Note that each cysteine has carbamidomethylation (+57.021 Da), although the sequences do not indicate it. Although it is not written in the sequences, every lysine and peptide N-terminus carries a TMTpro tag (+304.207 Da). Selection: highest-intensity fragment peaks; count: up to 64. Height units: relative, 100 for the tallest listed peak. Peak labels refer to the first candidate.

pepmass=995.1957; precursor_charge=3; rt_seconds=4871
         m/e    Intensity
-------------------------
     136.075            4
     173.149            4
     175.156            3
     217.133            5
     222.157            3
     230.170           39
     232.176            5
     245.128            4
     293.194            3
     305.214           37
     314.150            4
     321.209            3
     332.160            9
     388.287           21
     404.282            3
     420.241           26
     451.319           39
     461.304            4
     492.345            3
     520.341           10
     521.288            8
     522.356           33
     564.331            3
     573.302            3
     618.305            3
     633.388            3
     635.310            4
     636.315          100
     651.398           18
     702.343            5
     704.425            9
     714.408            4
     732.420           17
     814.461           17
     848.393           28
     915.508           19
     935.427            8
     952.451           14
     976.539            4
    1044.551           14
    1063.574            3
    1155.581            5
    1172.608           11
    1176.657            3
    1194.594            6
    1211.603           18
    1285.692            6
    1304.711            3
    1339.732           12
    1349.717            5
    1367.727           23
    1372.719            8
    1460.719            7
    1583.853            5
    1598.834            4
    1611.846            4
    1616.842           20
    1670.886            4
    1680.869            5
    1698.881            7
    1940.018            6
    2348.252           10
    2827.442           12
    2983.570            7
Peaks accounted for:
| m/z | ion |
|---|---|
| 451.319 | y1 |
| 522.356 | y2 |
| 651.398 | y3 |
| 814.461 | y4 |
| 915.508 | y5 |
| 1044.551 | y6 |
| 1172.608 | y7 |
| 1285.692 | y8 |
| 1372.719 | y9 |
| 1616.842 | y11 |
| 2348.252 | y15 |
| 420.241 | b1 |
| 521.288 | b2 |
| 636.315 | b3 |
| 848.393 | b5 |
| 935.427 | b6 |
| 1367.727 | b7 |
| 1611.846 | b9 |
| 1698.881 | b10 |
| 1940.018 | b12 |
| 633.388 | y3-H2O |
| 1155.581 | y7-NH3 |
| 1598.834 | y11-H2O |
| 618.305 | b3-H2O |
| 1349.717 | b7-H2O |
| 1680.869 | b10-H2O |
| 1339.732 | a7 |
| 1583.853 | a9 |
| 1670.886 | a10 |
| 2983.570 | prec |
| 217.133 | int(PF-CO) |
| 245.128 | int(PF) |
| 314.150 | int(PFS-H2O) |
| 332.160 | int(PFS) |
| 492.345 | int(SK-CO) |
| 520.341 | int(SK) |
| 573.302 | int(PFSLQ) |
| 702.343 | int(PFSLQE) |
| 732.420 | int(PDSK) |
| 976.539 | int(PDSKPF) |
| 136.075 | immonium Y |
| 305.214 | intact tag |
ID: DTDPDSKPFSLQETYEAK
Confidence: high, 99%
Modifications: only the fixed ones
Molecular formula: C114[13C]21H210N24[15N]6O44
Precursor neutral mass: 2982.565 Da
Residues the ladder does not order: P4-D5, P8-F9

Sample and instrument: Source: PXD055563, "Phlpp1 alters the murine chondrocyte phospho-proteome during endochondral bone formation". Source species: Mus musculus. Sample details: material: chondrocytes; extract: total protein (unenriched); fraction: 10. The proteins underwent trypsin digestion. Instrument = Orbitrap Fusion Lumos.